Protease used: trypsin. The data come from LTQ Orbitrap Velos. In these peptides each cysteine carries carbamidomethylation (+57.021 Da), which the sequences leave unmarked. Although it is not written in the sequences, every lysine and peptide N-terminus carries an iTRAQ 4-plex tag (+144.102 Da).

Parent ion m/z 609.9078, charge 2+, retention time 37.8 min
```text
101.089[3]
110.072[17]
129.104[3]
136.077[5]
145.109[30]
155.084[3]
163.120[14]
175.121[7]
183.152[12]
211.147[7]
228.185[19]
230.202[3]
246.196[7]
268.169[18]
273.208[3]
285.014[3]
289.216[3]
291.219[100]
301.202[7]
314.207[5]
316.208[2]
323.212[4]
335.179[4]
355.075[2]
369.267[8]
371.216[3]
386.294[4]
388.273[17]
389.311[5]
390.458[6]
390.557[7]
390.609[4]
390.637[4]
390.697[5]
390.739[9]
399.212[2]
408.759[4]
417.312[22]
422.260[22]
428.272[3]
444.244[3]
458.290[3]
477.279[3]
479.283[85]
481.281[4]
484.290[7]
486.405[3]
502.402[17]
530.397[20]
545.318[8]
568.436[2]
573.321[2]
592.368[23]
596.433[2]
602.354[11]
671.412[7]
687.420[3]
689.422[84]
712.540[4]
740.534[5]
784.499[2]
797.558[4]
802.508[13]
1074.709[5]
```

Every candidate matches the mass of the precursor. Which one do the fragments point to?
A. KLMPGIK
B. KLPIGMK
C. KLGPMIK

B; KLPIGMK. A count of matched b and y ions gives 5 for A, 10 for B and 5 for C.

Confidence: confident, 99%
What each peak is:
tag ion: 145.109
int(LP-28): 183.152
int(LP): 211.147
int(PIG): 268.169
y1-18: 273.208
y1: 291.219
int(PIGM): 399.212
b1: 417.312
y2: 422.260
y3: 479.283
a2: 502.402
b2: 530.397
y4: 592.368
y5: 689.422
a4: 712.540
b4: 740.534
b5: 797.558
y6: 802.508